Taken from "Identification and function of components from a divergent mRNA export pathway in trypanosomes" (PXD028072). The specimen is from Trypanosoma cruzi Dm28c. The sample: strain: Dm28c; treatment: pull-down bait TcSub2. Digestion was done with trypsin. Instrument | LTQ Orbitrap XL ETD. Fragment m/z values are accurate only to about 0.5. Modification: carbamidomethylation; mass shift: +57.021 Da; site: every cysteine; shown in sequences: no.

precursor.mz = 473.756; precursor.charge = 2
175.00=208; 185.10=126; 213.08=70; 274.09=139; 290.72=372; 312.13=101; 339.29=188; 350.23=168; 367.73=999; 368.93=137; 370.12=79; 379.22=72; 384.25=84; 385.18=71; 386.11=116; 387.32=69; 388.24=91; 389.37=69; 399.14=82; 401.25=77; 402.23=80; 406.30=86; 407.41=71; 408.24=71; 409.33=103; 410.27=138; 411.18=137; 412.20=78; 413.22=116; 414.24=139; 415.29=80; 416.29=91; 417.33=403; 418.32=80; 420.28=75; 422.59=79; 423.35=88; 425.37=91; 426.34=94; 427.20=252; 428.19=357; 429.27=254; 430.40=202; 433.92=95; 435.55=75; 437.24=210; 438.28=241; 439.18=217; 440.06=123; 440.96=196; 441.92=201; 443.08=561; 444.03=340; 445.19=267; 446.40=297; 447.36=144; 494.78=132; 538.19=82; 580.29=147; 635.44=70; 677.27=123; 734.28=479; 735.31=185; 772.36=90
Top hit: LVGPHMHR
Probability: 0.99
Calculated mass: 945.4967 Da | Intensity explained: 37% | Bonds covered: 7 of 7 | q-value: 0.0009 | Measured neutral mass: 945.497 Da
Peak assignments: {"175.00": "y1+", "312.13": "y2+", "443.08": "y3+", "580.29": "y4+", "290.72": "y4++", "677.27": "y5+", "734.28": "y6+", "367.73": "y6++", "417.33": "y7++", "213.08": "b2+", "635.44": "b6+", "772.36": "b7+", "185.10": "a2+", "735.31": "y6+ isotope"}